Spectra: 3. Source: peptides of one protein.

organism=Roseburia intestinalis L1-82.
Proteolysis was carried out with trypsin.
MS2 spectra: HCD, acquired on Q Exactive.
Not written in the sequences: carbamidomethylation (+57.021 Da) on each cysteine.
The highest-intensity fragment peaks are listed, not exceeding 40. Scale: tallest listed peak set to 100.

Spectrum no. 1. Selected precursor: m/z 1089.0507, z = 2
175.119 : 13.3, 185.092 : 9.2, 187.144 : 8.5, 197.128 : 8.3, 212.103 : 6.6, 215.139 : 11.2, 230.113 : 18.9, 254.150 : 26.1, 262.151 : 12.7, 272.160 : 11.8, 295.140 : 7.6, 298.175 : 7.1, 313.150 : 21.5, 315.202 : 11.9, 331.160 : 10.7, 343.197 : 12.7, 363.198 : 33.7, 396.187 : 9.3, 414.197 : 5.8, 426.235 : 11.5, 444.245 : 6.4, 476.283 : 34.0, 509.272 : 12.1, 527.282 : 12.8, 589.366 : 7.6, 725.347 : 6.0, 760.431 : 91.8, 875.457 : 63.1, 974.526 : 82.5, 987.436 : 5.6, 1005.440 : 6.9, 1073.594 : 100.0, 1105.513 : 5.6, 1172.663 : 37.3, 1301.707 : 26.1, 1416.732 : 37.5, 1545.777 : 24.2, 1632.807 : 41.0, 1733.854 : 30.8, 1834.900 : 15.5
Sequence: LTGATTSEDEVVVDGNIITSR
ID confidence: very high, 99%
Peak assignments:
  175.119 y1
  187.144 a2
  197.128 b2-H2O
  212.103 internal-TGA-H2O
  215.139 b2
  230.113 internal-TGA
  254.150 b3-H2O
  262.151 y2
  272.160 b3
  315.202 a4
  331.160 internal-TGAT
  343.197 b4
  363.198 y3
  426.235 b5-H2O
  444.245 b5
  476.283 y4
  527.282 b6-H2O
  589.366 y5
  760.431 y7
  875.457 y8
  974.526 y9
  1005.440 b10
  1073.594 y10
  1172.663 y11
  1301.707 y12
  1416.732 y13
  1545.777 y14
  1632.807 y15
  1733.854 y16
  1834.900 y17

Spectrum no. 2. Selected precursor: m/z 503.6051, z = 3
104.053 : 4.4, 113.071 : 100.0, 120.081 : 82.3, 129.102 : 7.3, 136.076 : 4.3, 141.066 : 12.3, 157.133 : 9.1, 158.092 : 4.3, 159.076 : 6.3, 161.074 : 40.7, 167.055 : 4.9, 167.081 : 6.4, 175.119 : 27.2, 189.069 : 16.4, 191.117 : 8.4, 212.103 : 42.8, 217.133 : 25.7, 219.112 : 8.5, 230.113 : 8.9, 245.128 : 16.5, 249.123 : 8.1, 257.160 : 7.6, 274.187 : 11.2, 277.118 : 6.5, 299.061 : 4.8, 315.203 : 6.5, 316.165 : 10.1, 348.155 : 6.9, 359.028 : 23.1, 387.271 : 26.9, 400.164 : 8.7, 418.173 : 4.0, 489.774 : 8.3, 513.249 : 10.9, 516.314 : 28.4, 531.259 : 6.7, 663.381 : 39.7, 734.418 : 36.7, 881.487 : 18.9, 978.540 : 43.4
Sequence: GMGTAIPFAFEIVR
ID confidence: very high, 99%
Peak assignments:
  104.053 M immonium
  120.081 F immonium
  141.066 internal-GT-H2O
  158.092 y1-NH3
  159.076 internal-GT
  161.074 a2
  175.119 y1
  189.069 b2
  191.117 internal-FA-CO
  212.103 internal-GTA-H2O
  217.133 internal-PF-CO
  219.112 internal-FA
  230.113 internal-GTA
  245.128 internal-PF
  249.123 internal-FE-CO
  257.160 y2-NH3
  274.187 y2
  277.118 internal-FE
  316.165 internal-PFA
  348.155 internal-AFE
  387.271 y3
  400.164 b5-H2O
  418.173 b5
  489.774 y8 2+
  513.249 b6-H2O
  516.314 y4
  531.259 b6
  663.381 y5
  734.418 y6
  881.487 y7
  978.540 y8

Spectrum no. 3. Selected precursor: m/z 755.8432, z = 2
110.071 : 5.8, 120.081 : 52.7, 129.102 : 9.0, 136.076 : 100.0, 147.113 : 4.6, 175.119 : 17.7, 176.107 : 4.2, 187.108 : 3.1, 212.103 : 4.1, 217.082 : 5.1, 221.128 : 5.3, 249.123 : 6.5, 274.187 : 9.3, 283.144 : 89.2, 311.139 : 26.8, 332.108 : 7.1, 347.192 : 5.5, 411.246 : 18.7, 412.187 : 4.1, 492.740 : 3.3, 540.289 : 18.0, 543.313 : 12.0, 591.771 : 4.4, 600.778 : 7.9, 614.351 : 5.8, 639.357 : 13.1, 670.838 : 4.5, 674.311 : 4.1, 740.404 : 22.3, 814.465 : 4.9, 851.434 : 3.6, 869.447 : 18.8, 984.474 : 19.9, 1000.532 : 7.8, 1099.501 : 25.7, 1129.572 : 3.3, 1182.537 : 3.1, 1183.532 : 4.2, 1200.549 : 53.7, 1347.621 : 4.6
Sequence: YFTDDETVEHVR
ID confidence: very high, 99%
Peak assignments:
  110.071 H immonium
  120.081 F immonium
  136.076 Y immonium
  175.119 y1
  217.082 internal-TD
  221.128 internal-FT-CO
  249.123 internal-FT
  274.187 y2
  283.144 a2
  311.139 b2
  332.108 internal-TDD
  411.246 y3
  412.187 b3
  492.740 y8 2+
  540.289 y4
  591.771 y10-H2O 2+
  600.778 y10 2+
  639.357 y5
  674.311 y11 2+
  740.404 y6
  851.434 y7-H2O
  869.447 y7
  984.474 y8
  1099.501 y9
  1182.537 y10-H2O
  1183.532 y10-NH3
  1200.549 y10
  1347.621 y11
Probable co-eluting peptide: NGPNEGESLAPVAEK/2 at m/z 756.37, with y1 147.113, y3 347.192, y5 543.313, y6 614.351, y8 814.465, y10 1000.532, y11 1129.572

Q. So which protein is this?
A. DJ-1 family protein (inhA, C7G7B3).

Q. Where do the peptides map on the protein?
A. LTGATTSEDEVVVDGNIITSR (130-150), GMGTAIPFAFEIVR (151-164), YFTDDETVEHVR (165-176).

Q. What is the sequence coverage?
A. 47 of 186 amino acid residues (25%).